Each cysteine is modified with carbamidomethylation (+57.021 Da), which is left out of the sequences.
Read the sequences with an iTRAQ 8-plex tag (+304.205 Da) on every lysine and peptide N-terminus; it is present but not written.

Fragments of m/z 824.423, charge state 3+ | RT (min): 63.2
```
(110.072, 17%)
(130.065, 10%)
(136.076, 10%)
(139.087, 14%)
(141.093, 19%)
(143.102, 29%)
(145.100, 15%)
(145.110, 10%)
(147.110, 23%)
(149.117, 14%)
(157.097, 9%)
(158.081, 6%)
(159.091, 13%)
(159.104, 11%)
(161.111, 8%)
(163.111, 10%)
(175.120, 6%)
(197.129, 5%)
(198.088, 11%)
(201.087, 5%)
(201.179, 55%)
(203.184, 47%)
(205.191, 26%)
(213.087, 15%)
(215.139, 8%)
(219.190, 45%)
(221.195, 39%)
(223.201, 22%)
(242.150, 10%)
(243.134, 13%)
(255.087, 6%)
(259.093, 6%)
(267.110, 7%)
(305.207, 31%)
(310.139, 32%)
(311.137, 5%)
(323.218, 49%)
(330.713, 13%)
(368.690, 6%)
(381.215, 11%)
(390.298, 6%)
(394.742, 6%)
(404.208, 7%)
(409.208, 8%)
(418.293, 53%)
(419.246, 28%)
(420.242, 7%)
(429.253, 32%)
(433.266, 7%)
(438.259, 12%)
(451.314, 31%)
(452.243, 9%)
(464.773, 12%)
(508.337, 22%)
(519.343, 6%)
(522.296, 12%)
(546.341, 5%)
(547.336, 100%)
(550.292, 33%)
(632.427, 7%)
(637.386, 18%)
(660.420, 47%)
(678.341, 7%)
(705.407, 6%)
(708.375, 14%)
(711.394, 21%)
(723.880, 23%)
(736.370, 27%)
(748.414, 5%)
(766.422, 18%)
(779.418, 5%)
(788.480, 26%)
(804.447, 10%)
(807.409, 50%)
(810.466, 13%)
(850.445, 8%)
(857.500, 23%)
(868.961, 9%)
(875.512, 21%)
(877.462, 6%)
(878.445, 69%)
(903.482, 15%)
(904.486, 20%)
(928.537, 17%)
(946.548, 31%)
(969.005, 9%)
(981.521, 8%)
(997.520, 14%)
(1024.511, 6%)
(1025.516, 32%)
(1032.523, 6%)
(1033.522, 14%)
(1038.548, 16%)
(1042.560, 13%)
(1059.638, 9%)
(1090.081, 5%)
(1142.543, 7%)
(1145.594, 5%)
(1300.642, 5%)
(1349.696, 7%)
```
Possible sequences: {"NMWAAFPPDVGGNVD[Dehydrated]YK": "90%"}
Modified residues: dehydration on D15 | Elemental formula: C100[13C]14H167N27[15N]2O30S | Calculated mass: 2470.2565 Da | Bond coverage: 11 of 16 | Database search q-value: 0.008 | Measured neutral mass: 2470.247 Da | Stretches of unproven order: N1-M2, P8-V10, G12-N13, D15-Y16
Peaks accounted for: 878.445 b5+, 807.409 b4+, 550.292 b2+, 1025.516 b6+, 310.139 internal PPD, 451.314 y1+, 736.370 b3+, 723.880 y11++, 711.394 y3+, 1038.548 y7+, 708.375 a3+, 997.520 a6+, 159.091 W immonium, 810.466 y4+, 522.296 a2+, 136.076 Y immonium, 409.208 internal PPDV, 850.445 a5+, 981.521 y6+, 1349.696 y10+, 779.418 a4+

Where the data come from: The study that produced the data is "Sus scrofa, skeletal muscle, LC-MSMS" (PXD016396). The sample material stems from Sus scrofa domesticus. Sample details: run type: fraction series; strain: Duroc x Landrace x Large White crossbred; material: longissimus dorsi skeletal muscle; multiplexed diets: control (1.31% lysine), lysine deficiency (0.83% lysine), lysine rescue, pooled reference; fraction: 8. Proteins were subjected to digestion with trypsin. Setup: Orbitrap Fusion, HCD.